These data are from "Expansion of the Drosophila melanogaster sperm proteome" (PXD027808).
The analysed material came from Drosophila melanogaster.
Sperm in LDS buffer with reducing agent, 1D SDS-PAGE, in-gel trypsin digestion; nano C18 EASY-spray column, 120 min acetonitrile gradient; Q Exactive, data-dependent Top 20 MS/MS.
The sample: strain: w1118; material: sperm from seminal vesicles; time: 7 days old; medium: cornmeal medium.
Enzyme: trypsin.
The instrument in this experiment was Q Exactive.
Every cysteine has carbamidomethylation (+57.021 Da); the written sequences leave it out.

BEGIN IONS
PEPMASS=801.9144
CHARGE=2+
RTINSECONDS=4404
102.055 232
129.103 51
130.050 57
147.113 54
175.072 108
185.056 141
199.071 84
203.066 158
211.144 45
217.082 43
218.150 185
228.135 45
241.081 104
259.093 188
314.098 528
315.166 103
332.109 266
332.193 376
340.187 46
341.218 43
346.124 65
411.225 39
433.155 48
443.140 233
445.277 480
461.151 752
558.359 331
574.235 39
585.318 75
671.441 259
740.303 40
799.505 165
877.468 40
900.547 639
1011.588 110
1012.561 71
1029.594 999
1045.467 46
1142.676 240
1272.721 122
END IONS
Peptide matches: {"DSEEIETQLLLNAK": "very high, 99%"}
Molecular formula: C68H115N17O27
Mass error: -0.4 ppm
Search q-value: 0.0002
Source protein: AT05261p (CG31652, Q58CJ1)
Location: 1295-1308
Species: Drosophila melanogaster
Neutral mass: 1601.814 Da
Residues whose order the peaks leave open: D1-S2
Peak annotations: [(102.055, "imm. E"), (129.103, "y1-H2O"), (147.113, "y1"), (175.072, "a2"), (185.056, "b2-H2O"), (199.071, "int SE-H2O"), (203.066, "b2"), (217.082, "int SE"), (218.150, "y2"), (228.135, "int LN"), (241.081, "int EE-H2O"), (259.093, "int EE"), (314.098, "b3-H2O"), (315.166, "y3-NH3"), (332.109, "b3"), (332.193, "y3"), (341.218, "int LLN"), (346.124, "int SEE"), (433.155, "a4"), (443.140, "b4-H2O"), (445.277, "y4"), (461.151, "b4"), (558.359, "y5"), (574.235, "b5"), (671.441, "y6"), (799.505, "y7"), (900.547, "y8"), (1011.588, "y9-H2O"), (1012.561, "y9-NH3"), (1029.594, "y9"), (1045.467, "b9"), (1142.676, "y10")]